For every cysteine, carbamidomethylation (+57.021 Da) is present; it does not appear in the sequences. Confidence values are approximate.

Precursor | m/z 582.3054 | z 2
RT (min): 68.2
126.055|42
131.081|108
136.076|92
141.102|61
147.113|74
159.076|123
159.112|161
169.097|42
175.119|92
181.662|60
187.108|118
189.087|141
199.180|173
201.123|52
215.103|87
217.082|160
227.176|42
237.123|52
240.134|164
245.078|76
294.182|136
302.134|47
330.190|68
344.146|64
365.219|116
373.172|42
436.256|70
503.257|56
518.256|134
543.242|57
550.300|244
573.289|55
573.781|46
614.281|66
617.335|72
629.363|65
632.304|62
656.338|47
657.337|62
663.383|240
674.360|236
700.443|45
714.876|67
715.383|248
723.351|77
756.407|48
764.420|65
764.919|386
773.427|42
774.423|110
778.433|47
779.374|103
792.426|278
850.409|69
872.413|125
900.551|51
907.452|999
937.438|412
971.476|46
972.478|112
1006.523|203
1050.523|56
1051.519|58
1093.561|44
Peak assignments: 175.12 (y1+ +R), 503.26 (y4+ +QAE), 632.30 (y5+ +E), 779.37 (y6+ +F), 850.41 (y7+ +A), 937.44 (y8+ +S), 1050.52 (y9+ +L), 227.18 (b2+ +IL), 614.28 (y5-H2O+), 971.48 (b9-H2O+), 972.48 (b9-NH3+), 199.18 (a2+), 1051.52 (y9+ isotope)
Likeliest peptide: ILSAFEQAER (high)
Calculated monoisotopic mass: 1162.5982 Da
Precursor error: -1.7 ppm
Share of listed intensity explained: 18%
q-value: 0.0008
Source protein: Type II NADH:quinone oxidoreductase Ndh (ndh, P95160)
Protein's organism: Mycobacterium tuberculosis
Residues the ladder does not order: Q7-E9
Probably mixed in: SEVGDRVEVVGGNVATR (3+), giving 217.08 (b2+), 373.17 (b4+), 617.34 (y6+), 674.36 (y7+), 773.43 (y8+), 872.41 (b8+)

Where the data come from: Biological source: Mycobacterium tuberculosis H37Rv. Digestion was done with trypsin. The instrument was Orbitrap Eclipse.